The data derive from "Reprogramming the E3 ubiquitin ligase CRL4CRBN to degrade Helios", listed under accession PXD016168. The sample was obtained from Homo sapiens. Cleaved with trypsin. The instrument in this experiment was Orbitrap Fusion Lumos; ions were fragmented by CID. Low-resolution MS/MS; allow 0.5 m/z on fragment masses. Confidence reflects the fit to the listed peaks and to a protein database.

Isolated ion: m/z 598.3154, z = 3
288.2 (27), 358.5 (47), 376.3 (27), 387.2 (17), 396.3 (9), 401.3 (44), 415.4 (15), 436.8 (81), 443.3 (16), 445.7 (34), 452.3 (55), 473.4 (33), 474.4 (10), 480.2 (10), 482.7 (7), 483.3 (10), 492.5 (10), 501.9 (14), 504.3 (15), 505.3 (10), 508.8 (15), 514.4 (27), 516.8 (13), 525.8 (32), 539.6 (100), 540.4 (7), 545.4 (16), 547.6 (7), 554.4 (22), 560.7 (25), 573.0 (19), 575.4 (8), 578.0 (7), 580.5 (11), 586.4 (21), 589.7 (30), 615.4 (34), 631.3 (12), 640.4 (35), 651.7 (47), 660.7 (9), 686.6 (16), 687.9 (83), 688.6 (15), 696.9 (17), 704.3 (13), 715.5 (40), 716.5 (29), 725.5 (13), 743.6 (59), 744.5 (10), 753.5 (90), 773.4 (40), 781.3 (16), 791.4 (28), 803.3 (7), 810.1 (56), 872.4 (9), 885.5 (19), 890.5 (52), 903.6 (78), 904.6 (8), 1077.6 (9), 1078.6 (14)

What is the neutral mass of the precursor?
That works out to 1791.924 Da: (m/z − 1.00728) × 3.

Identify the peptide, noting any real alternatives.
[TMT6plex]-DTEESVC[Carbamidomethyl]GATLLLR, 99%

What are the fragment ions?
288.2 (y2), 401.3 (y3), 452.3 (y8^2), 501.9 (y9^2), 514.4 (y4), 516.8 (b7-H2O^2), 525.8 (b7^2), 545.4 (y10^2 or b8-H2O^2), 554.4 (b8^2), 575.4 (b3), 589.7 (b9^2), 615.4 (y5), 640.4 (b10^2), 686.6 (y6), 687.9 (b11-H2O^2), 696.9 (b11^2), 704.3 (b4), 743.6 (y7), 744.5 (y7 13C), 753.5 (b12^2), 773.4 (b5-H2O), 791.4 (b5), 810.1 (b13^2), 872.4 (b6-H2O), 885.5 (y8-H2O), 890.5 (b6), 903.6 (y8), 904.6 (y8 13C)

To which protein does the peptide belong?
Zinc finger ZZ-type and EF-hand domain-containing protein 1 (ZZEF1, O43149), residues 722 to 735.

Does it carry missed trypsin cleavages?
The peptide contains none.

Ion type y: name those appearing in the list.
y2, y3, y4, y5, y6, y7, y8 and y9.

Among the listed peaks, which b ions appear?
b3, b4, b5, b6, b7, b8, b9, b10, b11, b12 and b13.